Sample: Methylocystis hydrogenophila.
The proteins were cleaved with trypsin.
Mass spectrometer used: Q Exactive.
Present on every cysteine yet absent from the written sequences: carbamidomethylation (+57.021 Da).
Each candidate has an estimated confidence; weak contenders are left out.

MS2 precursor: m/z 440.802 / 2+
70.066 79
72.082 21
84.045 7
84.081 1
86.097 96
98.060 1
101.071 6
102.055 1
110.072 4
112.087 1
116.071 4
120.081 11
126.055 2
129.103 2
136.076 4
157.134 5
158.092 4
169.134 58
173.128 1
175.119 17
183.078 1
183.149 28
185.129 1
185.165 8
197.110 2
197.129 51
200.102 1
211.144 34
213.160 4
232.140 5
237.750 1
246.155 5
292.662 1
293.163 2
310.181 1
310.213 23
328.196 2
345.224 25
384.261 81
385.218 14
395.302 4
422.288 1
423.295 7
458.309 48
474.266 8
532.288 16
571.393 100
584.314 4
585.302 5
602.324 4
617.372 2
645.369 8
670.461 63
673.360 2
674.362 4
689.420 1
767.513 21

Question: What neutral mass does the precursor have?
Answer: It comes to 879.589 Da, via (m/z − 1.00728) × 2.

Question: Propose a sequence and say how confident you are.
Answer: {"LPVILVAR": "85%", "IPVILVAR": "10%"}

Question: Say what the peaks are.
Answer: 175.119 is y1+, 246.155 is y2+, 345.224 is y3+, 458.309 is y4+, 571.393 is y5+, 670.461 is y6+, 767.513 is y7+, 384.261 is y7++, 211.144 is b2+, 310.213 is b3+, 423.295 is b4+, 158.092 is y1-NH3+, 328.196 is y3-NH3+, 183.149 is a2+, 395.302 is a4+, 169.134 is internal-PV-CO, 185.165 is internal-VI-CO, 197.129 is internal-PV, 213.160 is internal-VI, 70.066 is immonium P, 72.082 is immonium V, 86.097 is immonium L/I, 112.087 is immonium R-NH3
Probably mixed in: RLDFLAQELGR, charge 3, m/z 439.91; its peaks: 232.140 is y2+, 385.218 is b3+, 474.266 is y4+, 532.288 is b4+, 602.324 is y5+, 645.369 is b5+, 673.360 is y6+